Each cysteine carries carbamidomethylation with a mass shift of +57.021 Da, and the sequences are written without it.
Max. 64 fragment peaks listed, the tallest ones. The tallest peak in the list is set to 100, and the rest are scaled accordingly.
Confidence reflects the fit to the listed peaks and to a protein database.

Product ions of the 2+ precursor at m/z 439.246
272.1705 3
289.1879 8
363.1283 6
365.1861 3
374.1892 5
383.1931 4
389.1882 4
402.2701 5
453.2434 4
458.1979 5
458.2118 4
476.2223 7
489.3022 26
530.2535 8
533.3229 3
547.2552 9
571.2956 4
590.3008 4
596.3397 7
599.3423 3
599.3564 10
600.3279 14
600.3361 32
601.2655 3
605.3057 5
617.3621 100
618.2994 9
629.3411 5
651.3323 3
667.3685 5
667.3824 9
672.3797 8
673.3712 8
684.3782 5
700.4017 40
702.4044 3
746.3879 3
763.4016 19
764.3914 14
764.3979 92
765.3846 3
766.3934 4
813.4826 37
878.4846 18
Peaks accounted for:
mz,ion
289.1879,y(3) +AAK
402.2701,y(4) +I
489.3022,y(5) +S
617.3621,y(6) +Q
764.3979,y(7) +M(ox)
389.1882,b(3) +IM(ox)Q
476.2223,b(4) +S
599.3564,y(6)-H2O
600.3361,y(6)-NH3
700.4017,y(7)-CH4SO
746.3879,y(7)-H2O
374.1892,y(7)-NH3++
458.2118,b(4)-H2O
571.2956,b(5)-H2O
596.3397,b(6)-CH4SO
667.3824,b(7)-CH4SO
Plausible peptides: {"IM(ox)QSIAAK": 0.99}
Mods: oxidation on M2
Molecular formula: C37H68N10O12S
Calculated mass: 876.4739 Da
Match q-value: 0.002
Neutral mass: 876.477 Da
Stretches of unproven order: A6-K8

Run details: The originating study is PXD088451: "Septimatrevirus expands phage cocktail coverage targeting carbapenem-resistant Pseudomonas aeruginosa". Protease for the digest: trypsin. The peptides were measured on timsTOF HT.